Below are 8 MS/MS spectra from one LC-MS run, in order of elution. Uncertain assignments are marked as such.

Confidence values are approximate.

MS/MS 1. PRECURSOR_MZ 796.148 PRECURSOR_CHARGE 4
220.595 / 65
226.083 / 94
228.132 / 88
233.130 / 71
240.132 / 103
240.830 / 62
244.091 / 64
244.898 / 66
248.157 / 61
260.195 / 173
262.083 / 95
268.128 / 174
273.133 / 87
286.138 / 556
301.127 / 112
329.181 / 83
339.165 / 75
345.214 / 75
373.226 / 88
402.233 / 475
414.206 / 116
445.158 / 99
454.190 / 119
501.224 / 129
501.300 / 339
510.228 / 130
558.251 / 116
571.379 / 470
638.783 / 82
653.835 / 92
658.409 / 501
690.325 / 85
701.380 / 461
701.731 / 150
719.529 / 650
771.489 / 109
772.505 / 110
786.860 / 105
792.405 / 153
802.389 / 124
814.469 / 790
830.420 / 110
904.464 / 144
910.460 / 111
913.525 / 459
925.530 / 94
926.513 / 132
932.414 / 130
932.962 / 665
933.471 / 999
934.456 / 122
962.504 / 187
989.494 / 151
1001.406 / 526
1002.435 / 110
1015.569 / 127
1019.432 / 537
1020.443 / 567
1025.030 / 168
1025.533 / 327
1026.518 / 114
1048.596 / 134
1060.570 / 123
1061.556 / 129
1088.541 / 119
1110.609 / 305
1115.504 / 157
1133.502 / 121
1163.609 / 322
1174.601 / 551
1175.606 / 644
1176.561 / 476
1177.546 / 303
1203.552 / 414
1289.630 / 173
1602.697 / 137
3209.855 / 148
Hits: {"KMIDSNQDSIAIGGDTNEKDNYISPTILK at M+1": "90%"}
Elemental formula: C135H222N36O50S; Monoisotopic mass: 3179.5656 Da; Bonds covered: 13 of 28
Fragment matches:
260.195  y2
571.379  y5
658.409  y6
771.489  y7
1048.596  y9
1163.609  y10
904.464  y16²⁺
932.962  y17²⁺
989.494  y18²⁺
1025.030  y19²⁺
373.226  b3
932.414  b8
1019.432  b9
510.228  b9²⁺
1203.552  b11
558.251  b5-NH3
1002.435  b9-NH3
501.224  b9-H2O²⁺
1115.504  b10-NH3
228.132  int IGG
268.128  int SPT-H2O
286.138  int SPT
933.471  y17²⁺ 13C
1020.443  b9 13C
1025.533  y19²⁺ 13C

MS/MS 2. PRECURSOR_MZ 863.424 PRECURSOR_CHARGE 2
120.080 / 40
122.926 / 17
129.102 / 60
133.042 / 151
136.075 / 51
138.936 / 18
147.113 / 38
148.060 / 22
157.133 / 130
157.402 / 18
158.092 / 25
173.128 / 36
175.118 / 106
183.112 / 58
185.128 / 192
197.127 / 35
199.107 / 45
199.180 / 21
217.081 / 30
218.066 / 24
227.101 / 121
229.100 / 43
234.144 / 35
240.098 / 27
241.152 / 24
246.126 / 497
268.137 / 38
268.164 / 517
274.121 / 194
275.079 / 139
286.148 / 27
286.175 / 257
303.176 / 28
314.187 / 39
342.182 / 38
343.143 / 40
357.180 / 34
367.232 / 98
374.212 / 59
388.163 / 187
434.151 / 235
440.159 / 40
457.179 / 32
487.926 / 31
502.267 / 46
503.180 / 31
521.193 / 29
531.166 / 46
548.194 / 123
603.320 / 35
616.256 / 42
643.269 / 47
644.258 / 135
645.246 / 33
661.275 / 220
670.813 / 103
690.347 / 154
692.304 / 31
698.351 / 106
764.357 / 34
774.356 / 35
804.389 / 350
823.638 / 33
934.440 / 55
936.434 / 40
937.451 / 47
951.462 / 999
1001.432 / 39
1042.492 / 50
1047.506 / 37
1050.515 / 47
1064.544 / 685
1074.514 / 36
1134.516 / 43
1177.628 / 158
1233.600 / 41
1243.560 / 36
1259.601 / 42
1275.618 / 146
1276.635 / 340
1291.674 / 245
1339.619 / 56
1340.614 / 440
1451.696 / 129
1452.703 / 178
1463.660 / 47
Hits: {"C(+57.02)LC(+57.02)NLIFNSTQAQR at M+1": "90%"}
Elemental formula: C71H117N23O23S2; Monoisotopic mass: 1723.8134 Da; Bonds covered: 12 of 13
Fragment matches:
175.118  y1
303.176  y2
374.212  y3
502.267  y4
603.320  y5
690.347  y6
804.389  y7
951.462  y8
1064.544  y9
1177.628  y10
1291.674  y11
1451.696  y12
274.121  b2
434.151  b3
548.194  b4
661.275  b5
774.356  b6
158.092  y1-NH3
286.148  y2-NH3
934.440  y8-NH3
1047.506  y9-NH3
531.166  b4-NH3
643.269  b5-H2O
644.258  b5-NH3
133.042  a1
246.126  a2
275.079  int C(+57.02)N
388.163  int LC(+57.02)N
120.080  imm(F)
1452.703  y12 13C

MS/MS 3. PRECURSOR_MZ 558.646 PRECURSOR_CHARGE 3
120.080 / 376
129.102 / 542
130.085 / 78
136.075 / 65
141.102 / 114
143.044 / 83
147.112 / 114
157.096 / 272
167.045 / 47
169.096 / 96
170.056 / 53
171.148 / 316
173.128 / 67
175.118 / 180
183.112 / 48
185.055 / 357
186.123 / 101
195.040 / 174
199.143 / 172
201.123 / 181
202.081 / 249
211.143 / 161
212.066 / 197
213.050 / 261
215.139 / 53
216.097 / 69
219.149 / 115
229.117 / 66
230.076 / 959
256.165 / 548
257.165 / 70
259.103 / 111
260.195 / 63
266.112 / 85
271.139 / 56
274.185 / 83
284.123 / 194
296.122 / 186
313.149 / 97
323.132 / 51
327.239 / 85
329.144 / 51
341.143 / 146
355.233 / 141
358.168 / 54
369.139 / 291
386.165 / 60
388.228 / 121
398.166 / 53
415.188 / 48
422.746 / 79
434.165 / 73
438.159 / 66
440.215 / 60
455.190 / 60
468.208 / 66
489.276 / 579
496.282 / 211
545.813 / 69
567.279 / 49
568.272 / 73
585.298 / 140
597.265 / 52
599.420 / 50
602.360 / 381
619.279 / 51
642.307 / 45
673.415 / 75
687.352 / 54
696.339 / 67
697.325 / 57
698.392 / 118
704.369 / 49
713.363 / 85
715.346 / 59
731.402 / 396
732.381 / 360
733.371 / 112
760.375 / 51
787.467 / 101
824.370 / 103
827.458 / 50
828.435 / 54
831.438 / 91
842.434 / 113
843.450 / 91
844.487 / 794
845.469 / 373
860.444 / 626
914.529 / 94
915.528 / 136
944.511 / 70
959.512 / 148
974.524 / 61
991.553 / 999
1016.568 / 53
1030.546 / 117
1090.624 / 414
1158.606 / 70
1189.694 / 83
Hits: {"DNVGVVVFGNDK(+57.02)LIK": "70%", "another sequence or form": "30%"}
Fragment matches:
147.112  y1
260.195  y2
673.415  y5
787.467  y6
844.487  y7
422.746  y7²⁺
991.553  y8
496.282  y8²⁺
1090.624  y9
545.813  y9²⁺
1189.694  y10
230.076  b2
329.144  b3
386.165  b4
129.102  y1-H2O
130.085  y1-NH3
827.458  y7-NH3
974.524  y8-NH3
212.066  b2-H2O
213.050  b2-NH3
369.139  b4-NH3
468.208  b5-NH3
567.279  b6-NH3
202.081  a2
358.168  a4
256.165  int VGV
271.139  int NVG
355.233  int VGVV
434.165  int FGND
120.080  imm(F)

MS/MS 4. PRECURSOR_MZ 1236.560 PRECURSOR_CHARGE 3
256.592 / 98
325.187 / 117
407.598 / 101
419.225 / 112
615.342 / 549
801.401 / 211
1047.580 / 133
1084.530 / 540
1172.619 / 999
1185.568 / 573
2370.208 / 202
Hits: {"SVGDGETVEFDVVEGEKGNEAC(+57.02)NVTGPEGEPVQGSK at M+1": "50%", "SVGDGETVEFDVVEGEKGN(+0.98)EAC(+57.02)NVTGPEGEPVQGSK": "5%", "another sequence or form": "45%"}
The 1 Da shift has two readings: isotope or deamidation.
Fragment matches, assuming the first:
419.225  y4
615.342  y6
801.401  y8
1084.530  y11
1185.568  y12
325.187  int PVQ

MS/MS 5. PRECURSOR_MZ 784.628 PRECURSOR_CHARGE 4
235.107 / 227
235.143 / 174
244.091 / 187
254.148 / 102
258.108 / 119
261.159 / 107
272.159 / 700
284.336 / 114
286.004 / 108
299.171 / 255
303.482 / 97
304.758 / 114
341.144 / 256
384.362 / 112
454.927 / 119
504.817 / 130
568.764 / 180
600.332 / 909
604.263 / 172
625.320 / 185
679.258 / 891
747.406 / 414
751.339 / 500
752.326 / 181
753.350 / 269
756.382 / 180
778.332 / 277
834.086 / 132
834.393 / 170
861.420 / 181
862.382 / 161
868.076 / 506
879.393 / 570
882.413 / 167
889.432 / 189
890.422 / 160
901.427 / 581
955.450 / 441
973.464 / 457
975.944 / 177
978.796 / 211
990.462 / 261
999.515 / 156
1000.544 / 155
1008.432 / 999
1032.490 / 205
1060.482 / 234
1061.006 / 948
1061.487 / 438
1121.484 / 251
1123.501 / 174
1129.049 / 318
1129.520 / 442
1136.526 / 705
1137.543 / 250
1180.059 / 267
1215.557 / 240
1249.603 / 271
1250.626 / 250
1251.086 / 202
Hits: {"SLAYVTAATHGLN(+0.98)EEAEQLKEQFGENER": "75%", "SLAYVTAATHGLNEEAEQ(+0.98)LKEQFGENER": "20%"}
Localization is not certain.
Fragment matches, assuming the first:
604.263  y5
751.339  y6
879.393  y7
1008.432  y8
1136.526  y9
568.764  y9²⁺
1249.603  y10
625.320  y10²⁺
975.944  y16²⁺
1032.490  y17²⁺
1061.006  y18²⁺
1129.520  y19²⁺
753.350  y19³⁺
1180.059  y20²⁺
1215.557  y21²⁺
1251.086  y22²⁺
834.393  y22³⁺
868.076  y23³⁺
955.450  y25³⁺
272.159  b3
1129.049  b21²⁺
862.382  y7-NH3
254.148  b3-H2O
235.107  int AY
244.091  int EN
258.108  int EQ

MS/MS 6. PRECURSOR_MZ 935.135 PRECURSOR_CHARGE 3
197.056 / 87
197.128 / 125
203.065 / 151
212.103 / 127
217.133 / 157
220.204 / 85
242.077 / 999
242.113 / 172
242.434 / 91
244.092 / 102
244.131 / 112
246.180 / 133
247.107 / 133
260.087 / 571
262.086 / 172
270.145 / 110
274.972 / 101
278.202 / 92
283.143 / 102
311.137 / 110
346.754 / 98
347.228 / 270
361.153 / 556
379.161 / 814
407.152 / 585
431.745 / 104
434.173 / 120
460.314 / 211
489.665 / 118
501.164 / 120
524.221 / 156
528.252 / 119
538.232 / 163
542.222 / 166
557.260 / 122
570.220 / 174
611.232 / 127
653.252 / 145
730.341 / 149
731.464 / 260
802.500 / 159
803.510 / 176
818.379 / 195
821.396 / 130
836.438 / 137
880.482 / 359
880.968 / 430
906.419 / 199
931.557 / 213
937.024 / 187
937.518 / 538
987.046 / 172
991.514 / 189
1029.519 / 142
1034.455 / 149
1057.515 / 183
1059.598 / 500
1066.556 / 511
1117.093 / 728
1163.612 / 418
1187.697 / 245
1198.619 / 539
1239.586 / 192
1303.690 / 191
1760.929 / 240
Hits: {"DSGFYTC(+57.02)VITNELDKQEASAILTVK at M+1": "99%"}
Elemental formula: C122H196N30O43S; Monoisotopic mass: 2801.3793 Da; Bonds covered: 15 of 24
Fragment matches:
246.180  y2
347.228  y3
460.314  y4
731.464  y7
802.500  y8
931.557  y9
1059.598  y10
1187.697  y11
880.482  y16²⁺
937.024  y17²⁺
1066.556  y19²⁺
1117.093  y20²⁺
1198.619  y21²⁺
203.065  b2
260.087  b3
407.152  b4
570.220  b5
278.202  y5-H2O²⁺
242.077  b3-H2O
653.252  b6-H2O
379.161  a4
542.222  a5
244.092  int NE
262.086  int TC(+57.02)
283.143  int FY-CO
311.137  int FY
361.153  int TC(+57.02)V
803.510  y8 13C
937.518  y17²⁺ 13C

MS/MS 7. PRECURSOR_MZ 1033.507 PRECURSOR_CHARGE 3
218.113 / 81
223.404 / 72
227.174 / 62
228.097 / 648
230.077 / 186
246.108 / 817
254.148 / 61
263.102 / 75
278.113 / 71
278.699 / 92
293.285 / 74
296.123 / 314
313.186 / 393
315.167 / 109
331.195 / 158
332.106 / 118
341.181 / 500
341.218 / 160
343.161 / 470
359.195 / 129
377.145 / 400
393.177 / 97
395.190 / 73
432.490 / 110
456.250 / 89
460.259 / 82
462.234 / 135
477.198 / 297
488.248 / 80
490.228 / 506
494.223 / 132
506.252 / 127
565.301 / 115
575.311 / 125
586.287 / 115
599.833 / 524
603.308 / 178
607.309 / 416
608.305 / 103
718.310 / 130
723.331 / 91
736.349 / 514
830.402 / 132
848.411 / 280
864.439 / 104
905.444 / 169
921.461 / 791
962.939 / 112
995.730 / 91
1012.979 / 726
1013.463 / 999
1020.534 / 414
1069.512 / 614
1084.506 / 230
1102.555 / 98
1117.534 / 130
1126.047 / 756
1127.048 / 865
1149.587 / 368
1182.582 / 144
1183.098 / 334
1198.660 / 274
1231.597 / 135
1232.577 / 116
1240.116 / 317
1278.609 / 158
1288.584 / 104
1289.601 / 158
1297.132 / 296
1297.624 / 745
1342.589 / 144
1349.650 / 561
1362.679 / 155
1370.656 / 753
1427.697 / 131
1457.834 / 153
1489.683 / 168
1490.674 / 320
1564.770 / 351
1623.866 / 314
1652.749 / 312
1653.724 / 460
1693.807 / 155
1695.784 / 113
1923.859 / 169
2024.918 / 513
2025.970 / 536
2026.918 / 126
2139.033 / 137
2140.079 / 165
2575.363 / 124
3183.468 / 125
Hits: {"SGTIFDNILITDDESKAEEVGKELW(+31.99)EK": "85%", "another sequence or form": "15%"}
Elemental formula: C135H212N32O51; Monoisotopic mass: 3097.4979 Da; Bonds covered: 19 of 26
Fragment matches:
494.223  y3
607.309  y4
736.349  y5
864.439  y6
921.461  y7
1020.534  y8
1149.587  y9
1278.609  y10
1349.650  y11
1564.770  y13
1693.807  y14
1923.859  y16
2024.918  y17
1012.979  y17²⁺
1069.512  y18²⁺
1126.047  y19²⁺
1182.582  y20²⁺
1297.132  y22²⁺
1370.656  y23²⁺
246.108  b3
359.195  b4
506.252  b5
848.411  b8
477.198  y3-NH3
1117.534  y19-NH3²⁺
228.097  b3-H2O
341.181  b4-H2O
488.248  b5-H2O
718.310  b7-NH3
830.402  b8-H2O
218.113  a3
331.195  a4
227.174  int IL
230.077  int DN
263.102  int FD
315.167  int GKE
332.106  int TDD
341.218  int NIL
343.161  int DNI
377.145  int FDN
490.228  int IFDN
1297.624  y22²⁺ 13C

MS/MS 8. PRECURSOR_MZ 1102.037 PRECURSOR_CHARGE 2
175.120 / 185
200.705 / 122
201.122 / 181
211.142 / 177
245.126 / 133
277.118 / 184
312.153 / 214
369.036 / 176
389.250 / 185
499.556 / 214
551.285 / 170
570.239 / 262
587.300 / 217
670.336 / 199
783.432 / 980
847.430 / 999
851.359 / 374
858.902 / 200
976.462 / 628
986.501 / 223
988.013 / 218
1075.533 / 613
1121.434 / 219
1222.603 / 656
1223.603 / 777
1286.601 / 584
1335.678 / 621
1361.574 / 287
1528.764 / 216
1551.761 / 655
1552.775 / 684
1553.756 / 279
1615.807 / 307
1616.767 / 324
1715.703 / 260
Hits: {"DLTTGVSELFYEPVM(+15.99)DTLR at M+1": "90%"}
Elemental formula: C97H152N22O34S; Monoisotopic mass: 2201.0562 Da; Bonds covered: 8 of 18
Fragment matches:
175.120  y1
389.250  y3
847.430  y7
976.462  y8
1286.601  y10
1528.764  y12
587.300  b6
1551.761  b14
783.432  y7-CH4SO
1075.533  y9-CH4SO
1222.603  y10-CH4SO
312.153  b3-H2O
201.122  a2
1223.603  y10-CH4SO 13C
1552.775  b14 13C

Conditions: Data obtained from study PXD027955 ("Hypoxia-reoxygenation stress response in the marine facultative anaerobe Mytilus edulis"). Biological source: Mytilus edulis. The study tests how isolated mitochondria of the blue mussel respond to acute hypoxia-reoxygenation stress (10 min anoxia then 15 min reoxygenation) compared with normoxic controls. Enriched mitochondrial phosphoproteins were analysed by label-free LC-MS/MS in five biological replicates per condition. Protein cleavage by trypsin. Recorded on Q Exactive.